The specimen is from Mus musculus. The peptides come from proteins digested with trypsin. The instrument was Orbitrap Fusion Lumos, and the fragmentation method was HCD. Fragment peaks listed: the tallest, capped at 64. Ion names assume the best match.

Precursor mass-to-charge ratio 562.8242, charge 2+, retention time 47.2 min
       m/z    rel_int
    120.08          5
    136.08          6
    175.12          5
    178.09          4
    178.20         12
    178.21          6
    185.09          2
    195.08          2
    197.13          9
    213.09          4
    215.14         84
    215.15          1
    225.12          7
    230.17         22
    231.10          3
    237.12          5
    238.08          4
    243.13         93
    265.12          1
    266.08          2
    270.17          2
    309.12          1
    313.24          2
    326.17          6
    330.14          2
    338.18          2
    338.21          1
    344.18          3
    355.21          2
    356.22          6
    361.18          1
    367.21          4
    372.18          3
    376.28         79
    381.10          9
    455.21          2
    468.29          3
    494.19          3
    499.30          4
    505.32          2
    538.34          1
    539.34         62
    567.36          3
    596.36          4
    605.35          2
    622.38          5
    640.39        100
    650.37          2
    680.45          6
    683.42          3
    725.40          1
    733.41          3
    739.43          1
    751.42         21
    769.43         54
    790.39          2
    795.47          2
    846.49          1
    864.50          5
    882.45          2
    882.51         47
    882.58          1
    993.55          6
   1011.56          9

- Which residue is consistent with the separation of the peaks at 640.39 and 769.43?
  A residue mass of 129.04, that of glutamate (E), matches the observed gap of 129.04.

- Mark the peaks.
  136.08 is imm Y, 213.09 is internal ET-H2O, 215.14 is a2, 225.12 is b2-H2O, 230.17 is whole tag, 231.10 is internal ET, 237.12 is internal TY-CO, 243.13 is b2, 265.12 is internal TY, 326.17 is internal LET-H2O, 338.21 is b3-H2O, 344.18 is internal LET, 356.22 is b3, 372.18 is internal ELE, 376.28 is y1, 539.34 is y2, 622.38 is y3-H2O, 640.39 is y3, 751.42 is y4-H2O, 769.43 is y4, 864.50 is y5-H2O, 882.51 is y5, 993.55 is y6-H2O, 1011.56 is y6

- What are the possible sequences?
  IELETYK[+229.1629]
Certainty: 0.99